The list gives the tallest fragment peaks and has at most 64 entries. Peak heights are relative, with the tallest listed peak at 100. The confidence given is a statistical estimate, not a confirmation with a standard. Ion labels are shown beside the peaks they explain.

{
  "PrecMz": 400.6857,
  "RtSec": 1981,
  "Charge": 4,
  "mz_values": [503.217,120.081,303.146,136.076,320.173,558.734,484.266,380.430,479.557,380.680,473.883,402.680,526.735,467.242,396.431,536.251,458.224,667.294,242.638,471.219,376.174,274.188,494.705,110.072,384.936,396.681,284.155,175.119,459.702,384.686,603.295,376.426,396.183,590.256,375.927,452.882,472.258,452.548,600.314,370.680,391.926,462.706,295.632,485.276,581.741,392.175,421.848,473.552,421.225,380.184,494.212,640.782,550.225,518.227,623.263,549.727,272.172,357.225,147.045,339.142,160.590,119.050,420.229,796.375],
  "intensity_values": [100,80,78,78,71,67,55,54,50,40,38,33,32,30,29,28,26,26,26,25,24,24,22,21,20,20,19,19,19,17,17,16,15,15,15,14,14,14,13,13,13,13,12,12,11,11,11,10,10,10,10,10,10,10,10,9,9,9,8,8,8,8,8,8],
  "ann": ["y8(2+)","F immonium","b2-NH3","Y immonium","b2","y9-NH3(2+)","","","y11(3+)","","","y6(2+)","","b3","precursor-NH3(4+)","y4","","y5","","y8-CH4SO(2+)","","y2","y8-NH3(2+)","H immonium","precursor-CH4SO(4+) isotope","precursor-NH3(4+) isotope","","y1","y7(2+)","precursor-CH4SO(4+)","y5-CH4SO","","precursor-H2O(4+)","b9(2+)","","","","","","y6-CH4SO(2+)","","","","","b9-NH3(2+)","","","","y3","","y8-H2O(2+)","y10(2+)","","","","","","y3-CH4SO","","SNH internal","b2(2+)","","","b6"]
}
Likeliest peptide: YRFQSNHMDM[+15.9949]VR
Probability correct: 99%
Modifications: oxidation on M10 | Error: +3.4 ppm | Explained intensity: 64% | Cleavages seen: 11 of 11

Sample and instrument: The biological source of the sample is Homo sapiens. enzyme=trypsin. Fragmented by HCD.